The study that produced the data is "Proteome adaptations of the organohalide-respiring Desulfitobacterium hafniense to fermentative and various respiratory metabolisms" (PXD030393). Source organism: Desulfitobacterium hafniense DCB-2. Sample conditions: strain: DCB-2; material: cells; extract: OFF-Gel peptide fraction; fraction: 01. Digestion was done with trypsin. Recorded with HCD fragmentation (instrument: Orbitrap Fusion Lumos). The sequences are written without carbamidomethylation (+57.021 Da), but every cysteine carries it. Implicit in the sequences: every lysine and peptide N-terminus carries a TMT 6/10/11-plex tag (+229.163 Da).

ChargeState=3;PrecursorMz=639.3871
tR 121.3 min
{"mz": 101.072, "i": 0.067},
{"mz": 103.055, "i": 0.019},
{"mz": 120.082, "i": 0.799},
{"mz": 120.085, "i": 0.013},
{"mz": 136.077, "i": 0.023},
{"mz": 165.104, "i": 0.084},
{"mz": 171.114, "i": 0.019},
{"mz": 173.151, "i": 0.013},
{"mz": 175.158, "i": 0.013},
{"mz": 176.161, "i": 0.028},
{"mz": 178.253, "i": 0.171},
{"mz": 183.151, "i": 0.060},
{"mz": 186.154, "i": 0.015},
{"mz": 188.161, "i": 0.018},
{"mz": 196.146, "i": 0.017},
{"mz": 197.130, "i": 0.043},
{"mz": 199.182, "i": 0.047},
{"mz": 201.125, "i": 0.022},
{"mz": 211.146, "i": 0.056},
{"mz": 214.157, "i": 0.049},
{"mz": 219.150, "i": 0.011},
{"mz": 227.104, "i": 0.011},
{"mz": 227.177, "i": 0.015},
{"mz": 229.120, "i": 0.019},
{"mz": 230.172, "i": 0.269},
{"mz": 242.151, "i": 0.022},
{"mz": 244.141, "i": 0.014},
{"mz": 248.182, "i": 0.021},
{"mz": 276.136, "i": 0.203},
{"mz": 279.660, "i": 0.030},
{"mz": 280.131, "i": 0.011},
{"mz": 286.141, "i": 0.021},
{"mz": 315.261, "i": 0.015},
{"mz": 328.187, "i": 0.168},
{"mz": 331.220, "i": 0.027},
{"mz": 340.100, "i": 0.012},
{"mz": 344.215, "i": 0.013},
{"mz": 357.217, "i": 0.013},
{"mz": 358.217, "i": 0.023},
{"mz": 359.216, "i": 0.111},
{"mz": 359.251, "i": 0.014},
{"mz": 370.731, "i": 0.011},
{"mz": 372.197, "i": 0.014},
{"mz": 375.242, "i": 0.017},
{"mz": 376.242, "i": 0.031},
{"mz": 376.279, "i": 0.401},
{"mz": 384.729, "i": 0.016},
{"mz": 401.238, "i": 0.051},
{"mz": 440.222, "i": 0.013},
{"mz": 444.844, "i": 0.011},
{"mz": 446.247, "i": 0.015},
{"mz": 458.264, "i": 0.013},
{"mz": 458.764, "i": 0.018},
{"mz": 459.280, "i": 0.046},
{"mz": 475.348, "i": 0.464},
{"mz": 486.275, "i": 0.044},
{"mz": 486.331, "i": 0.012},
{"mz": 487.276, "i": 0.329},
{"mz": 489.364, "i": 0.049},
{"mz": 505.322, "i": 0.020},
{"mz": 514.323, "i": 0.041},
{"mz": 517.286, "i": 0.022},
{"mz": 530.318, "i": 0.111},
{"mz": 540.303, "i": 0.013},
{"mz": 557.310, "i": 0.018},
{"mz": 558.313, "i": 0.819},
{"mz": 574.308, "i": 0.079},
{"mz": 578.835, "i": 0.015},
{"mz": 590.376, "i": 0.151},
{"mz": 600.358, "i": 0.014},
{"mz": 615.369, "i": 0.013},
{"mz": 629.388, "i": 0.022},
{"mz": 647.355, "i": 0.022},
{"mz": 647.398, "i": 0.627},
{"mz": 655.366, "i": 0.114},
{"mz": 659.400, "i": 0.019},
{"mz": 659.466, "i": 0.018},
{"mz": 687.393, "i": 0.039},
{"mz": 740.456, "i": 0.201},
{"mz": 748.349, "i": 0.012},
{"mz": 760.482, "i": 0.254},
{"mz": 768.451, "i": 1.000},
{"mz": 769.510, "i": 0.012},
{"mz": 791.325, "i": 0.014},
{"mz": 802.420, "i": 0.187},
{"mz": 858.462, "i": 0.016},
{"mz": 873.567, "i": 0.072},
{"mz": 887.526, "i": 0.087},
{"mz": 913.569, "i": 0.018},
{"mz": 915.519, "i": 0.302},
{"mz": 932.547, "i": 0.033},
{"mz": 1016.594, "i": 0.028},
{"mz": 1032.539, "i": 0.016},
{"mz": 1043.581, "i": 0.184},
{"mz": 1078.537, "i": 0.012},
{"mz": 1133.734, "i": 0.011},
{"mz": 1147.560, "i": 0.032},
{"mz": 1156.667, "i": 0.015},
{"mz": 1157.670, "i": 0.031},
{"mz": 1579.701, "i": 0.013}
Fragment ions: y1 at 376.279; y2 at 475.348; y3 at 590.376; y4 at 647.398; y5 at 760.482; y6 at 873.567; b1 at 359.216; b2 at 487.276; b3 at 558.313; b4 at 655.366; b5 at 768.451; b6 at 915.519; b7 at 1043.581; b8 at 1156.667; y1-NH3 at 359.251; y4-H2O at 629.388; b3-H2O at 540.303; a1 at 331.220; a2 at 459.280; a3 at 530.318; a5 at 740.456; a6 at 887.526; int. LG at 171.114; int. PL-CO at 183.151; int. LL-CO at 199.182; int. PL at 211.146; int. QL-CO at 214.157; int. LL at 227.177; int. QL at 242.151; int. FQ at 276.136; int. LGD at 286.141; int. PLF at 358.217; int. PLFQ at 486.275; Q immonium at 101.072; F immonium at 120.082; cleaved tag at 230.172
Candidates, best first:
#1 EQAPLFQLLGDVK | near certain, 99%
Formula: C83[13C]8H148N18[15N]2O24 | Calculated monoisotopic mass: 1915.1184 Da | Backbone bonds with an ion: 12 of 12 | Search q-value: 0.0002 | Order taken from the database: none